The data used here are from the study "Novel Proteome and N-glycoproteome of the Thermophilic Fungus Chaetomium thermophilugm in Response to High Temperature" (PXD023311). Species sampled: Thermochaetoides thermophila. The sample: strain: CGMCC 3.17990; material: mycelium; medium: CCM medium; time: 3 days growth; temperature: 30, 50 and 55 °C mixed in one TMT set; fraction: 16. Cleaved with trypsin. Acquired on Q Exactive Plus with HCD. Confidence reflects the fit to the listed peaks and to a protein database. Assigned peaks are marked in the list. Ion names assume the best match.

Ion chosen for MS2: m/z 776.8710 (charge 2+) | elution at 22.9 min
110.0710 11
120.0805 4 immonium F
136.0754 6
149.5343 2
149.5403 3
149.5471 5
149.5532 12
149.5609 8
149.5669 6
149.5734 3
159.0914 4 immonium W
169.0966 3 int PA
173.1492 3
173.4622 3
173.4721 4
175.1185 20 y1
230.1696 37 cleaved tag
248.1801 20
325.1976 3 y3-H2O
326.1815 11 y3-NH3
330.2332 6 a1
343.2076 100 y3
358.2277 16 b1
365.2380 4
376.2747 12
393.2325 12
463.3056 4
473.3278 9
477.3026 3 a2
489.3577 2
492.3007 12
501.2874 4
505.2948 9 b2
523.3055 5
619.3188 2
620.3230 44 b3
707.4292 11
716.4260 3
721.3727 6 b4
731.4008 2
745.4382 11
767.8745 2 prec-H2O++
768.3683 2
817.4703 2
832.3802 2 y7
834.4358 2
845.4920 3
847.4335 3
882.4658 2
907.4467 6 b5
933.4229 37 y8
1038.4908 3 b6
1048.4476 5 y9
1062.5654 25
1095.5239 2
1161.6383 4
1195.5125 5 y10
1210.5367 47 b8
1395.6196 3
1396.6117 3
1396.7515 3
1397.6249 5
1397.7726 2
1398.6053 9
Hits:
* (+229.16)-QFN(+0.98)TWMGDPAR - near certain, 99%
Mods: a TMT 6/10/11-plex tag on the N-terminus and deamidation on N3 | Formula: C66[13C]4H102N17[15N]O20S | Calculated mass: 1551.7343 Da | Mass error: -4.4 ppm | Share of listed intensity explained: 60% | Bonds covered: 8 of 10 | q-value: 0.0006 | Protein's organism: Chaetomium thermophilum | Precursor neutral mass: 1551.727 Da | Order not shown by the fragments: G7-D8, P9-A10